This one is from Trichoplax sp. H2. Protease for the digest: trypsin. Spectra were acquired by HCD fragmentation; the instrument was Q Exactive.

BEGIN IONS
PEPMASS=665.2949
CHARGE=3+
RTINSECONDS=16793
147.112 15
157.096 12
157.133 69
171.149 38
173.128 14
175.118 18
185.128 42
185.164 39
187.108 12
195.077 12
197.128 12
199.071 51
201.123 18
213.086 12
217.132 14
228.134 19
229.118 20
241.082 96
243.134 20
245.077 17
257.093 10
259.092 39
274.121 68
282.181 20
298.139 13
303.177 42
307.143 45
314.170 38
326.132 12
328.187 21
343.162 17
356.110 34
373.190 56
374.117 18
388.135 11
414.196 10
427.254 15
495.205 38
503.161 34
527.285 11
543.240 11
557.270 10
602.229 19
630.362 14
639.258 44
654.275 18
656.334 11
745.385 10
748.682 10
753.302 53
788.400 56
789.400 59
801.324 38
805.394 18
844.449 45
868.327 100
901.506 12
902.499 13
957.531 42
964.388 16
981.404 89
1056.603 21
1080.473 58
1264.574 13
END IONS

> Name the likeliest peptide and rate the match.
(ac)-SEEDVQALVIDNGSGMC(cam)K
Est. probability: 0.90
Also possible: none

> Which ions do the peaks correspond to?
| m/z | ion |
|---|---|
| 147.112 | y1 |
| 241.082 | b2-18 |
| 259.092 | b2 |
| 307.143 | y2 |
| 328.187 | internal-VID |
| 343.162 | internal-DVQ |
| 356.110 | internal-EED-18 |
| 374.117 | internal-EED |
| 388.135 | b3 |
| 414.196 | internal-DVQA |
| 495.205 | y4 |
| 503.161 | b4 |
| 602.229 | b5 |
| 639.258 | y6 |
| 753.302 | y7 |
| 801.324 | b7 |
| 868.327 | y8 |
| 964.388 | y9-17 |
| 981.404 | y9 |
| 1080.473 | y10 |
Looks chimeric with: LC(cam)VIVDVIDQR, charge 2, m/z 665.36; its peaks: y1 175.118, b2 274.121, y2 303.177, b3 373.190, y6 745.385, y7 844.449, y8 957.531, y9 1056.603